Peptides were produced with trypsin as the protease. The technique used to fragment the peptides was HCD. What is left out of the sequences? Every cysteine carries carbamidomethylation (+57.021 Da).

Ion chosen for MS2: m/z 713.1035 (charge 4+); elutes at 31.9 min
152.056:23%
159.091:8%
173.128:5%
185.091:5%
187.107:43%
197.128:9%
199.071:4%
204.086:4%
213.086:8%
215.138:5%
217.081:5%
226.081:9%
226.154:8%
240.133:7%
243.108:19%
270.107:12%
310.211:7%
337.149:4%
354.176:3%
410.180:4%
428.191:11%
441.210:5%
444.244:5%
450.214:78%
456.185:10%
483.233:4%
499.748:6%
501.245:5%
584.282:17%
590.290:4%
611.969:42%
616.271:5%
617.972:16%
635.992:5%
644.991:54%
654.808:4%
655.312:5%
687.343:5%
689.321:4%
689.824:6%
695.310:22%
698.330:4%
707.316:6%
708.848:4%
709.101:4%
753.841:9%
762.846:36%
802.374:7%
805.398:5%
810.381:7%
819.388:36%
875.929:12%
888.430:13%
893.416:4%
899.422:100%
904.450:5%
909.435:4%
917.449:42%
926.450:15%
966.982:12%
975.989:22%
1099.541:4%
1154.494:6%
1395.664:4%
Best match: NQKPKPENQDESELLTVPDGWKEPA
Assignment confidence: confident
Lower-ranked matches: none found
Mods: none
Calculated monoisotopic mass: 2848.3879 Da
Share of listed intensity explained: 74%
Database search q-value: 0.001
Matched peaks:
159.091	immonium W
185.091	int PD-CO
187.107	y_2
197.128	int VP
199.071	int ES-H2O
213.086	int PD
215.138	int LT
217.081	int ES
226.081	b_2-NH3
226.154	int KP
243.108	b_2
270.107	int PDG
354.176	b_3-NH3
441.210	y_8-H2O^2
444.244	y_4
450.214	y_8^2
456.185	int PDGW
499.748	y_9^2
501.245	int GWKE
584.282	int PDGWK
590.290	b_10^2
617.972	b_16^3
654.808	b_11^2
655.312	b_11^2 isotope
687.343	y_6
689.321	b_12-H2O^2
689.824	b_12-H2O^2 isotope
698.330	b_12^2
708.848	parent-NH3^4
709.101	parent-NH3^4 isotope
753.841	b_13-H2O^2
762.846	b_13^2
802.374	y_7
810.381	b_14-H2O^2
819.388	b_14^2
875.929	b_15^2
888.430	b_23^3
899.422	y_8
917.449	b_16-H2O^2
926.450	b_16^2
966.982	b_17-H2O^2
975.989	b_17^2
1099.541	y_10